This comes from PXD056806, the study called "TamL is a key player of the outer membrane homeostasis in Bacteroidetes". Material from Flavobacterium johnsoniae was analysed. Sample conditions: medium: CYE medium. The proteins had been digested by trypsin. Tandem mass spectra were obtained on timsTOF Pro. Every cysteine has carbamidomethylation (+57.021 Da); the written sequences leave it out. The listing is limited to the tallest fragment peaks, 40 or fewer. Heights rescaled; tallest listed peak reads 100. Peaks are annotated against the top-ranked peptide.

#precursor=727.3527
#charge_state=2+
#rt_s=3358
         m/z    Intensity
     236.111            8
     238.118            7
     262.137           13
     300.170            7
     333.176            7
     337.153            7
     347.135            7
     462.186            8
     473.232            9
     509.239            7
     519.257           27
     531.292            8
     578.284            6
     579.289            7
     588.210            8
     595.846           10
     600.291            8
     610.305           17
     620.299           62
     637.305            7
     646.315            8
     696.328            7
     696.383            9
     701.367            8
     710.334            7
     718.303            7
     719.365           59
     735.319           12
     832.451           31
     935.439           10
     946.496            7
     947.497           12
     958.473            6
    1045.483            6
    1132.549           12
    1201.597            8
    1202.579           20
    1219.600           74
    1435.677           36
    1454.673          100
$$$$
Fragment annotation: 262.137 (y2+ +DK), 333.176 (y3+ +A), 519.257 (y4+ +W), 620.299 (y5+ +T), 719.365 (y6+ +V), 832.451 (y7+ +L), 946.496 (y8+ +N), 1132.549 (y10+ +GE), 1219.600 (y11+ +S), 610.305 (y11++), 735.319 (b7+), 935.439 (b9+ +VT), 701.367 (y6-H2O+), 1201.597 (y11-H2O+), 1202.579 (y11-NH3+), 637.305 (y12-NH3++), 718.303 (b7-NH3+)
Proposed sequence: YASGENLVTWADK 99%
Modifications: none; Chemical formula: C65H96N16O22; Monoisotopic mass: 1452.6885 Da; Precursor mass error: +1.6 ppm; Explained intensity: 56%; Observed mass: 1452.691 Da; Peptide ends: one end was not made by the enzyme